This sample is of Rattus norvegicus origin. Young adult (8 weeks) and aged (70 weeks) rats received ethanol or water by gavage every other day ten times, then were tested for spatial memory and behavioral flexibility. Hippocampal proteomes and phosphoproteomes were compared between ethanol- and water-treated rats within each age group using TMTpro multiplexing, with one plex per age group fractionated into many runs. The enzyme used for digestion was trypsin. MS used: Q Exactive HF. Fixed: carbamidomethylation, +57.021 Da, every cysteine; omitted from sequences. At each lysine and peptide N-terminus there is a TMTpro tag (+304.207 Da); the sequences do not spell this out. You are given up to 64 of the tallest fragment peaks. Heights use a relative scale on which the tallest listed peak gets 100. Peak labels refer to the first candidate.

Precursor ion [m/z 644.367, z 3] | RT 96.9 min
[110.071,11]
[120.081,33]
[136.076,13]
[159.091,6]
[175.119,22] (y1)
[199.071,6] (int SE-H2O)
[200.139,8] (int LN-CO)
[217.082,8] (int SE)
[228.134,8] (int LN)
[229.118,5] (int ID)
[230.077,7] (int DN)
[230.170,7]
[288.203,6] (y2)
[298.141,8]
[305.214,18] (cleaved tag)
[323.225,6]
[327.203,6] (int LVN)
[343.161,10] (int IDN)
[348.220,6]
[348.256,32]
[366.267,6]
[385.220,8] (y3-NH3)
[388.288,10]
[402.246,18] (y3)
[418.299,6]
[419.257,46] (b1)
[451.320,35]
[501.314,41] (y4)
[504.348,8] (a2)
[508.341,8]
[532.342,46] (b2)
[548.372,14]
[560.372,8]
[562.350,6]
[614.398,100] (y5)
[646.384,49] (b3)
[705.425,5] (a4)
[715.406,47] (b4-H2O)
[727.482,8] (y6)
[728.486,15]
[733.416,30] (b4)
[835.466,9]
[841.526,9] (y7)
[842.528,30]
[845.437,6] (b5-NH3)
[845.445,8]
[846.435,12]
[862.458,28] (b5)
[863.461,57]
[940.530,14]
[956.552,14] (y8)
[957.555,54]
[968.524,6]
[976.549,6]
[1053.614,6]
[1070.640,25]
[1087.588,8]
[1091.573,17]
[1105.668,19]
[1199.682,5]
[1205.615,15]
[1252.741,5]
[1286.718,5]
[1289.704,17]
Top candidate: NLNSEIDNILVNLR (confidence 0.99)
Chemical formula: C77[13C]7H144N22[15N]2O27 | Theoretical neutral mass: 1930.0808 Da | Explained intensity: 51% | Protein: Trifunctional enzyme subunit alpha, mitochondrial (Hadha, Q64428) | Residues whose order the peaks leave open: none